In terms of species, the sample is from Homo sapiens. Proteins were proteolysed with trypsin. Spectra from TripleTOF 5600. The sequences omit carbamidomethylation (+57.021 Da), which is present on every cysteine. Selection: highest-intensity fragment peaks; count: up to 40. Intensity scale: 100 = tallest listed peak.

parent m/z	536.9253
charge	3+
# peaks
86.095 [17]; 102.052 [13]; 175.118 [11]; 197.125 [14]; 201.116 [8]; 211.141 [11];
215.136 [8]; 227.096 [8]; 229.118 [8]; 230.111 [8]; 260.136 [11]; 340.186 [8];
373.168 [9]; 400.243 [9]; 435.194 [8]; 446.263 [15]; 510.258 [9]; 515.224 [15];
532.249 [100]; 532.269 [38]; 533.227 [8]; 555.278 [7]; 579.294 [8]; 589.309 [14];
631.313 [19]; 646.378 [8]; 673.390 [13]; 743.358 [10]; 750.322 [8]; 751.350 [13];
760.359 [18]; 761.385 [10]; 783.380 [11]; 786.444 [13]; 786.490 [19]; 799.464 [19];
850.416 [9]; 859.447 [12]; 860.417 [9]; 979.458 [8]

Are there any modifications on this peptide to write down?
None.

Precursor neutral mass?
Neutral mass: 1607.754 Da; formula: (m/z − 1.00728) × 3.

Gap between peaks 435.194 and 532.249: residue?
The gap amounts to 97.055; the matching residue is proline (P) at residue mass 97.053.

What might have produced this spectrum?
YNFPVEVEVPMER, probability 99%

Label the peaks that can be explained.
175.118 = y1, 435.194 = y3, 532.249 = y4, 631.313 = y5, 760.359 = y6, 859.447 = y7, 515.224 = y4-NH3

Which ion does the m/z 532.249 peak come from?
That's y4 at m/z 532.249, in other words the last 4 residues (PMER), charge 1+.

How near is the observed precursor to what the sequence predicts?
The computed m/z is 536.9291; the error is therefore -7.0 ppm.

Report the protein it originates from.
DNA-dependent protein kinase catalytic subunit (PRKDC, P78527), residues 1988 to 2000.